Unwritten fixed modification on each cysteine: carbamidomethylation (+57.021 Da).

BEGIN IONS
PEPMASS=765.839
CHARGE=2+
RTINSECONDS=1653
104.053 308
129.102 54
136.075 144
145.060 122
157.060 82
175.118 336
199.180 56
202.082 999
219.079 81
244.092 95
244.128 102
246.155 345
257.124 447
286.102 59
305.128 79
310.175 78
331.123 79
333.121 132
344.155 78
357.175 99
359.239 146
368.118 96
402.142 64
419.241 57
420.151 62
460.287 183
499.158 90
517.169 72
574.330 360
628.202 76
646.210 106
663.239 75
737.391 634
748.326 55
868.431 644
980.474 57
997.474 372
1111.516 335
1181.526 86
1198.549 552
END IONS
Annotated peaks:
202.082,b3
868.431,y7
737.391,y6
1198.549,y10
997.474,y8
574.330,y5
246.155,y2
175.118,y1
1111.516,y9
104.053,imm. M
460.287,y4
359.239,y3
136.075,imm. Y
333.121,b4
145.060,b2
646.210,b7-NH3
244.092,int(NE)
1181.526,y10-NH3
219.079,int(MS)
305.128,a4
331.123,int(SNE)
663.239,b7
517.169,b6-NH3
402.142,b5-H2O
420.151,b5
Best candidate: SGGMSNEMYNTIAR (99%)
PTMs: none
Cleavages seen: 12 of 13
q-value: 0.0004
Neutral mass: 1529.663 Da
Residues whose order the peaks leave open: S1-G2

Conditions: Sample organism: Arabidopsis thaliana. The sample: material: anthers; time: flower stage 12-15; genotype: wild type; extract: anti-FLAG immunoprecipitation. The sample was digested using trypsin. MS2 spectra: HCD, acquired on LTQ.